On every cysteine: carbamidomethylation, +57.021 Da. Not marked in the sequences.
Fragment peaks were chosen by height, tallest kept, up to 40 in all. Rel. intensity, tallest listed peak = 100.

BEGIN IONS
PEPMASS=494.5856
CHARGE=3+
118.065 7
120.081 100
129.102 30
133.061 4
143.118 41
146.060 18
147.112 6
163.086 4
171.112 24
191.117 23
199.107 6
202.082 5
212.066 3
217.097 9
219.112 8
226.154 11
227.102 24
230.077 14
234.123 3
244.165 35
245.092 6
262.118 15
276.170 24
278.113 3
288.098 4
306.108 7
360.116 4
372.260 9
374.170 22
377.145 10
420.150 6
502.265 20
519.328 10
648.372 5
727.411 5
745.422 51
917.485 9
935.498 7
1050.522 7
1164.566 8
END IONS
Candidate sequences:
- VAFNDW[+3.9949]PEFKPK - probable
Modified residues: oxidation to kynurenine on W6
Formula: C71H100N16O19
Calculated monoisotopic mass: 1480.7351 Da
Error: -0.1 ppm
Intensity explained: 90%
Backbone bonds with an ion: 10 of 11
Observed mass: 1480.735 Da
Ions assigned:
147.112	y1+
244.165	y2+
372.260	y3+
519.328	y4+
648.372	y5+
745.422	y6+
935.498	y7+
1050.522	y8+
1164.566	y9+
171.112	b2+
129.102	y1-H2O+
226.154	y2-H2O+
727.411	y6-H2O+
917.485	y7-H2O+
143.118	a2+
191.117	int AF-CO
199.107	int PE-CO
202.082	int ND-CO
219.112	int AF
227.102	int PE
230.077	int ND
234.123	int FN-CO
262.118	int FN
276.170	int FK
278.113	int DW[+3.9949]-CO
306.108	int DW[+3.9949]
374.170	int PEF
377.145	int FND
420.150	int NDW[+3.9949]
502.265	int PEFK
120.081	F immonium

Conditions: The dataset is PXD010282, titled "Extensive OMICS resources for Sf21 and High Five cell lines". The study covers Spodoptera frugiperda and Trichoplusia ni. The sample: strain: Sf21; material: cells; extract: tryptic peptides, high pH reversed-phase prefractionated; method: MaxQuant Andromeda peak list, HCD FTMS. Digestion: trypsin. The software merged each recognised isotope cluster into one peak at charge 1.